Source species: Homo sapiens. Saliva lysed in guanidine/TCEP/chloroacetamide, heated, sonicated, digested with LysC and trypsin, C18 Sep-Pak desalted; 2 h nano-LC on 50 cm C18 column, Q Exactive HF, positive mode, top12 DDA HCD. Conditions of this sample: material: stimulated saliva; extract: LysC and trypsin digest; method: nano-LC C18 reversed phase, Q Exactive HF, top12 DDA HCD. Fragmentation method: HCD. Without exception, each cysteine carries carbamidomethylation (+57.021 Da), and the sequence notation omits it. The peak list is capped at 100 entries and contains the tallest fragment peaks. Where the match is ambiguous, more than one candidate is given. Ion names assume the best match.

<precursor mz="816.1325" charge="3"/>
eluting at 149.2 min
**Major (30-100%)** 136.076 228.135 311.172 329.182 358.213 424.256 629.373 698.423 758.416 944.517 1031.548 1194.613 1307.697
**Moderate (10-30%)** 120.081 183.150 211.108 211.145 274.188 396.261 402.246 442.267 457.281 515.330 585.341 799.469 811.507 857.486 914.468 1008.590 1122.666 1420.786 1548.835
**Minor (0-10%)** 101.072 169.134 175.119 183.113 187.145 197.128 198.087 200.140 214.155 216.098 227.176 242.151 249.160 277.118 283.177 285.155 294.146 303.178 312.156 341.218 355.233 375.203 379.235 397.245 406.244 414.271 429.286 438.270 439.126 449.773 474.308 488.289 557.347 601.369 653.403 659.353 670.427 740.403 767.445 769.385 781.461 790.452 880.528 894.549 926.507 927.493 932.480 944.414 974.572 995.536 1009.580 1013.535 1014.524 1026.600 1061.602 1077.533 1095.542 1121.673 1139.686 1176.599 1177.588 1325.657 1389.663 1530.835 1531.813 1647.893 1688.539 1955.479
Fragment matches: {"274.188": "y2", "402.246": "y3", "515.330": "y4", "629.373": "y5", "758.416": "y6", "857.486": "y7", "944.517": "y8", "1031.548": "y9", "1194.613": "y10", "1307.697": "y11", "1420.786": "y12", "1548.835": "y13", "228.135": "b2", "329.182": "b3", "442.267": "b4", "799.469": "b7", "1026.600": "b9", "1139.686": "b10", "740.403": "y6-H2O", "926.507": "y8-H2O", "927.493": "y8-NH3", "1013.535": "y9-H2O", "1014.524": "y9-NH3", "1176.599": "y10-H2O", "1177.588": "y10-NH3", "1530.835": "y13-H2O", "1531.813": "y13-NH3", "211.108": "b2-NH3", "311.172": "b3-H2O", "312.156": "b3-NH3", "424.256": "b4-H2O", "781.461": "b7-H2O", "880.528": "b8-H2O", "1008.590": "b9-H2O", "1009.580": "b9-NH3", "1121.673": "b10-H2O", "1122.666": "b10-NH3", "200.140": "a2", "414.271": "a4", "183.150": "internal-IP-CO", "198.087": "internal-NT-H2O", "211.145": "internal-IP", "214.155": "internal-QL-CO", "216.098": "internal-NT", "227.176": "internal-LL", "242.151": "internal-QL", "341.218": "internal-VQL", "355.233": "internal-QLL", "358.213": "internal-PLF", "375.203": "internal-FVQ", "457.281": "internal-PLFV", "488.289": "internal-LFVQ", "585.341": "internal-PLFVQ", "698.423": "internal-PLFVQL", "101.072": "imm(Q)", "120.081": "imm(F)", "136.076": "imm(Y)"}
Leading candidate: LNTIPLFVQLLYSSVENIQRV
Certainty: confident, 99%
Mods: none
Chemical formula: C113H184N28O32
Mass error: +5.1 ppm
Cleavages seen: 16 of 20
From protein: Junction plakoglobin (JUP, P14923)
Organism: Homo sapiens
Neutral mass: 2445.376 Da
Residues the ladder does not order: L1-N2, P5-F7, R20-V21